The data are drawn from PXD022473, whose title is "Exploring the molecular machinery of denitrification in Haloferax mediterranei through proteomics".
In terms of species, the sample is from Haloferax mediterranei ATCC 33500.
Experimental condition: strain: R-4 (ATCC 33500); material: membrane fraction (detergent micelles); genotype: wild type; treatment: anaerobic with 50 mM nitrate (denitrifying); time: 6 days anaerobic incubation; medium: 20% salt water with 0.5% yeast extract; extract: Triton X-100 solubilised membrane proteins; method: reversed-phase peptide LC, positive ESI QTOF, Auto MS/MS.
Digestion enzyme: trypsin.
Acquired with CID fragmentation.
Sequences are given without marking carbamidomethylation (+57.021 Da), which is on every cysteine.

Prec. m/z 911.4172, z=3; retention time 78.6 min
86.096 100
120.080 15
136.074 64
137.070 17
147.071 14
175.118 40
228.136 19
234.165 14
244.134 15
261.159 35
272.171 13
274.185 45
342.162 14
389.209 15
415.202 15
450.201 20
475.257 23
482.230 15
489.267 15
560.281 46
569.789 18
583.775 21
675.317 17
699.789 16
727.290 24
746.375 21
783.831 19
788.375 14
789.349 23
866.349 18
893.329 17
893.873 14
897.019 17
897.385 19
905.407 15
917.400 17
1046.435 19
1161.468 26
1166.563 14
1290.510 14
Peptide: IFEEAGVSYGILYEDEQNDGNDVR
Chance of being right: 99%
Explained intensity: 62% | Cleavages seen: 13 of 23 | Source protein: 4Fe-4S dicluster domain-containing protein (hdrD, I3R150) | Position in protein: 466-489 | Species: Haloferax mediterranei | Observed mass: 2731.230 Da | Residues the ladder does not order: I1-F2, E3-V7, S8-I11, N18-D19, G20-N21
Ions assigned:
86.096 100 imm(L/I)
120.080 15 imm(F)
136.074 64 imm(Y)
137.070 17 none
147.071 14 none
175.118 40 y1
228.136 19 none
234.165 14 none
244.134 15 none
261.159 35 b2
272.171 13 none
274.185 45 y2
342.162 14 none
389.209 15 y3
415.202 15 none
450.201 20 y8-H2O++
475.257 23 none
482.230 15 none
489.267 15 none
560.281 46 y5
569.789 18 none
583.775 21 none
675.317 17 none
699.789 16 none
727.290 24 y12++
746.375 21 b7
783.831 19 y13++
788.375 14 none
789.349 23 y7
866.349 18 none
893.329 17 none
893.873 14 none
897.019 17 none
897.385 19 none
905.407 15 precursor-H2O+++
917.400 17 y8
1046.435 19 y9
1161.468 26 y10
1166.563 14 b11
1290.510 14 y11